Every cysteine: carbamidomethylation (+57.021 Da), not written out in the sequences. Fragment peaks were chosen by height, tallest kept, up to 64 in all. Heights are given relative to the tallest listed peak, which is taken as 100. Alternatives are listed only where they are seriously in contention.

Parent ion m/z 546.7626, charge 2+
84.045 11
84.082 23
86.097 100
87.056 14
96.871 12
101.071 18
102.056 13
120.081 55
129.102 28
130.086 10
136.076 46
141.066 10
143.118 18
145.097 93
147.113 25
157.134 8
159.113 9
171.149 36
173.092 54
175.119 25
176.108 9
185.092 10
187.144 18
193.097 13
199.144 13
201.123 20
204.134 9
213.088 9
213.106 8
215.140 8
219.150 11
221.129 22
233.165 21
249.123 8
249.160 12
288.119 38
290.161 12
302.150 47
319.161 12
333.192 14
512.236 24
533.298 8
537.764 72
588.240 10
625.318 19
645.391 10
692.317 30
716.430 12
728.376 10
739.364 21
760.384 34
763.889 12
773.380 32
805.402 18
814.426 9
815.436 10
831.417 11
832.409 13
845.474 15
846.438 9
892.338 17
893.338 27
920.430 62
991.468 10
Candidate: TADICQAWK
Confidence in the match: near certain
Matched intensity: 38%; Neutral mass: 1091.511 Da; Residues the ladder does not order: C5-A7
Identified fragments: 84.045 is Imm-Q-NH3; 84.082 is Imm-K-NH3; 86.097 is Imm-L/I; 101.071 is Imm-Q; 129.102 is y1-H2O; 130.086 is y1-NH3; 145.097 is a2; 147.113 is y1; 173.092 is b2; 288.119 is b3; 333.192 is y2; 692.317 is y5; 805.402 is y6; 920.430 is y7; 991.468 is y8

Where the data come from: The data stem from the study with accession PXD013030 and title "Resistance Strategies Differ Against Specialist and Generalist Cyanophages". Proteolysis: trypsin. Fragmentation: HCD; instrument: Q Exactive.